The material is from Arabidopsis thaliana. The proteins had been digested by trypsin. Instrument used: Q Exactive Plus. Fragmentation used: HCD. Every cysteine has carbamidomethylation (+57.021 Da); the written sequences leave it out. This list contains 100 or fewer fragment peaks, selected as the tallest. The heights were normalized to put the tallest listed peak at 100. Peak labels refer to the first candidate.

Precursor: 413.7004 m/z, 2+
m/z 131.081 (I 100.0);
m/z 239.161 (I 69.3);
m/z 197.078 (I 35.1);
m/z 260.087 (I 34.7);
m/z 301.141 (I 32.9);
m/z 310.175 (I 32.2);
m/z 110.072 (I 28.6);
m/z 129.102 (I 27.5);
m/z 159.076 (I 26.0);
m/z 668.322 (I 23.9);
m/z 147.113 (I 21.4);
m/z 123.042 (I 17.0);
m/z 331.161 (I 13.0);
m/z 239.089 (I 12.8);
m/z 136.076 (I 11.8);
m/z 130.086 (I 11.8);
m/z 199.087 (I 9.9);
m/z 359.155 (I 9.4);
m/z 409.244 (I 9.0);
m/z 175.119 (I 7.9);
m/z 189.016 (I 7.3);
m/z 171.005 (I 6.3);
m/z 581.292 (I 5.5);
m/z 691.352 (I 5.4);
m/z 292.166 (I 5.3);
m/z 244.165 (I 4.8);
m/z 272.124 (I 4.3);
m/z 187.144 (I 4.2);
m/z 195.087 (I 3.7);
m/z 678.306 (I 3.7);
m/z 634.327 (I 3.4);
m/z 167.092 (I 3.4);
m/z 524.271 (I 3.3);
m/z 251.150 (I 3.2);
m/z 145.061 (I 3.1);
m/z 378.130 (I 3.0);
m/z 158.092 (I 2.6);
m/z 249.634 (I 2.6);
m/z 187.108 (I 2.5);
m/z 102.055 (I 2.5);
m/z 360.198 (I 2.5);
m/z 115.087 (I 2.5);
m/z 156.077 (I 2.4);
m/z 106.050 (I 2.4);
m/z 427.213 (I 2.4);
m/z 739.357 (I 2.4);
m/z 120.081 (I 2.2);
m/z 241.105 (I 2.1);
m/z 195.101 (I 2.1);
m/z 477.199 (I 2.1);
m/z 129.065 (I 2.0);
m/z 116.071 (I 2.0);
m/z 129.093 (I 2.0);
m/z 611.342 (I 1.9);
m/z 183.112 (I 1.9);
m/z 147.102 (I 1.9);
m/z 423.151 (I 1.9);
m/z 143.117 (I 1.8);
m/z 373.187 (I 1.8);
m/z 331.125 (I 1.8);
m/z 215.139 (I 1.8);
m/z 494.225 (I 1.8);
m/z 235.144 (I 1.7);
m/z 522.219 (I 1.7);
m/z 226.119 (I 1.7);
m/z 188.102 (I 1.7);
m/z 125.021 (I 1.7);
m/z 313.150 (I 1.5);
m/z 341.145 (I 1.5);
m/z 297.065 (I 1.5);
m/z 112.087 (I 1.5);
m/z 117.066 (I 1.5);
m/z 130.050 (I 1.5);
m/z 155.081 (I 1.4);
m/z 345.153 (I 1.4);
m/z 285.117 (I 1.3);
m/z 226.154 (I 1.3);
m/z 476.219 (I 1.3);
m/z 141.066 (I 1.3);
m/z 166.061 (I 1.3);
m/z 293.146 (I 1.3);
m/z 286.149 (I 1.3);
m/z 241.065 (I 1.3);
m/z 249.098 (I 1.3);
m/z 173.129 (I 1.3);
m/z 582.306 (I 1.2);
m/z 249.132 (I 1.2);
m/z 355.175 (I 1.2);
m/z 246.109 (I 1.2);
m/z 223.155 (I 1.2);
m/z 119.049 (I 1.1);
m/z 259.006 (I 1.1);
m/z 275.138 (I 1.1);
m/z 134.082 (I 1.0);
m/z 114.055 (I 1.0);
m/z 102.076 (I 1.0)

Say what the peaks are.
- y1+, 147.113
- y2+, 310.175
- y3+, 409.244
- y4+, 524.271
- y5+, 581.292
- y6+, 668.322
- y7+, 739.357
- b2+, 159.076
- b3+, 246.109
- y1-H2O+, 129.102
- y1-NH3+, 130.086
- y2-H2O+, 292.166
- y2-NH3+, 293.146
- b2-H2O+, 141.066
- b4-H2O+, 285.117
- a2+, 131.081
- int(SGD), 260.087
- int(GDV), 272.124
- int(ASGD), 331.125
- int(SGDV), 359.155
- immonium Y, 136.076

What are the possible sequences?
SASGDVYK, firm, 99%

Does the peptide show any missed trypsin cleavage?
None were missed.